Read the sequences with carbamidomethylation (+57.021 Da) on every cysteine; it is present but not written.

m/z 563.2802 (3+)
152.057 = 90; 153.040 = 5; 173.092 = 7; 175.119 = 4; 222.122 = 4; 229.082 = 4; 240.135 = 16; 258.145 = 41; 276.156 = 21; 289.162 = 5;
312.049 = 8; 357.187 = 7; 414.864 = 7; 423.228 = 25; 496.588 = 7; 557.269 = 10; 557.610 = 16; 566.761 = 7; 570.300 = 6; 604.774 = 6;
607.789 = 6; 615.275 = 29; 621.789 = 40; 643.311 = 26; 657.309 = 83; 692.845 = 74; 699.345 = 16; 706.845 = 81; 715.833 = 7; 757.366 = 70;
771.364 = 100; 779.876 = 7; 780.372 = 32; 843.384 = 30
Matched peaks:
y2 +EK: 276.156
y7²⁺: 423.228
y12³⁺: 496.588
b3 +AER: 357.187
b5 +EE: 615.275
b7 +VE: 843.384
b9²⁺ +NR: 557.269
b10²⁺ +E: 621.789
b11²⁺ +A: 657.309
b12²⁺ +V: 706.845
b13²⁺ +E: 771.364
y2-H2O: 258.145
a2: 173.092
prec-NH3³⁺: 557.610
Assignment: AEREEVENREAVEK
Confidence: secure, 99%
Modifications: none | Elemental formula: C68H114N22O28 | Calculated monoisotopic mass: 1686.8173 Da | Matched intensity: 55% | Bonds covered: 9 of 13 | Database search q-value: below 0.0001 | Protein: Branched-chain amino acid ABC transporter, ATP-binding protein (SPO3295, Q5LNB7) | Location: 160-173 | Species: Ruegeria pomeroyi | Precursor neutral mass: 1686.819 Da | Residues the ladder does not order: A1-E2, V6-E7, N8-R9

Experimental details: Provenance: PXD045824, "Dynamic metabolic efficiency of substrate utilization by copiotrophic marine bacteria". Species listed for the study: Alteromonas macleodii and Ruegeria pomeroyi DSS-3. The sample: strain: DSS-3; material: cells; medium: glucose + acetate. Protease for the digest: trypsin. The mass spectrometer was Orbitrap Fusion.